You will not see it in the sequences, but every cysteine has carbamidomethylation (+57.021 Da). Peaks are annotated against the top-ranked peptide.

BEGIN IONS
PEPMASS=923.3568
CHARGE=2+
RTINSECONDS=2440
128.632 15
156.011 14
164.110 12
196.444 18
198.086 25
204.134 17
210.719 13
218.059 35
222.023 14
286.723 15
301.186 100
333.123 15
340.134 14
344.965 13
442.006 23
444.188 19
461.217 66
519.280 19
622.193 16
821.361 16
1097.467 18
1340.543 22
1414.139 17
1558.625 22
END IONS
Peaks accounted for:
204.13  y2
218.06  b2
301.19  y3
444.19  y4-NH3
461.22  y4
622.19  b6
821.36  y7
Match: GCASMDQSGMCTVCPGK, probable, 90%
Chemical formula: C69H116N22O27S5; Monoisotopic mass: 1844.6984 Da; Precursor error: +0.4 ppm; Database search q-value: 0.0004; Source protein: Uncharacterized LOC115571939 (LOC115571939, A0A671WYR0); Organism: Sparus aurata; Termini: one end was not made by the enzyme; Order taken from the database: G1-C2, A3-D6, Q7-M10, C11-V13, G16-K17

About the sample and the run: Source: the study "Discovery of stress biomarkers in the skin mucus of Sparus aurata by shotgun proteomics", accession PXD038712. Sample origin: Sparus aurata. Conditions of this sample: material: skin mucus; treatment: hypoxia. Cleaved with trypsin. Run on Q Exactive.